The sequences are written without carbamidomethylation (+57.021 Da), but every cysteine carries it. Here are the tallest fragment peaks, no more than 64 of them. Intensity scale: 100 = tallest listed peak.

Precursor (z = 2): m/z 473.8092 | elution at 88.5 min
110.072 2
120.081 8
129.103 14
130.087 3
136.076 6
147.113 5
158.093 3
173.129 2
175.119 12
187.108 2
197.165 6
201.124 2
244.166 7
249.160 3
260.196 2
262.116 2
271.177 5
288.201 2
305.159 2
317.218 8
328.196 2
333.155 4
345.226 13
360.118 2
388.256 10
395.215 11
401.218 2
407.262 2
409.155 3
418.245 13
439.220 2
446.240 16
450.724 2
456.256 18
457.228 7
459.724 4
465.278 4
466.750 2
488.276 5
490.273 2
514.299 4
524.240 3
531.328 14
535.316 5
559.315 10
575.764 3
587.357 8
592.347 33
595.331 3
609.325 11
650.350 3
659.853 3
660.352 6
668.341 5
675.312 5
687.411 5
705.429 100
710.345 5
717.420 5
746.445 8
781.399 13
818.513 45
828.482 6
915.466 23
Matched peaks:
147.11 → y1
260.20 → y2
317.22 → y3
388.26 → y4
535.32 → y5
592.35 → y6
705.43 → y7
818.51 → y8
687.41 → b7
129.10 → y1-H2O
130.09 → y1-NH3
271.18 → b5-H2O^2
333.16 → int. GFAG
120.08 → imm F
Best candidate: KILGFAGIK (confidence 99%)
PTMs: none
Elemental formula: C46H79N11O10
Calculated monoisotopic mass: 945.6011 Da
Precursor error: +2.9 ppm
Intensity explained: 45%
Bonds covered: 8 of 8
Protein's organism: Toxoplasma gondii
Precursor neutral mass: 945.604 Da

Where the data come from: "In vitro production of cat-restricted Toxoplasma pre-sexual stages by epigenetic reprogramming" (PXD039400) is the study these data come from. Organisms in this study: Homo sapiens and Toxoplasma gondii RH. The sample: strain: RH AP2XII-1 mAID / AP2XI-2 mAID; material: infected human foreskin fibroblast cells; genotype: AP2XII-1 and AP2XI-2 conditional double knockdown (auxin-inducible degron); treatment: indole-3-acetic acid (AP2 depletion); time: 48 h; medium: DMEM with 10% fetal bovine serum. Protease: trypsin. Acquired on Q Exactive HF.